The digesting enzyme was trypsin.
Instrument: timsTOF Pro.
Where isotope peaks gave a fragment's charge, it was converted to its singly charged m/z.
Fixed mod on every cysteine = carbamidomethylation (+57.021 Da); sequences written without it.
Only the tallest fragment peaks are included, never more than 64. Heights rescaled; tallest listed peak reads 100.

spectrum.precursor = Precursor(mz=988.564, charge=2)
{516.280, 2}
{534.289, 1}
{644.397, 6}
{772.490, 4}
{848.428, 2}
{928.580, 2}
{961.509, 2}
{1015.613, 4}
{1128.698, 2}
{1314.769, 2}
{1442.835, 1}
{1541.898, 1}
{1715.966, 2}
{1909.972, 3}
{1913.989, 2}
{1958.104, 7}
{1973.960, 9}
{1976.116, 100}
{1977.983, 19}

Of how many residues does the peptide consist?
The peptide has 18 residues.

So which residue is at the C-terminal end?
The residue is lysine (K).

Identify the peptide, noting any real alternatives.
  IFSSVQWLSGVKPVLSTK [very strong, 99%]

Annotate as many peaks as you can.
b(5)-18 (516.280); b(5) (534.289); y(6) (644.397); y(7) (772.490); b(7) (848.428); y(9) (928.580); b(8) (961.509); y(10) (1015.613); y(11) (1128.698); y(12) (1314.769); y(13) (1442.835); y(14) (1541.898); y(16) (1715.966); precursor (1976.116)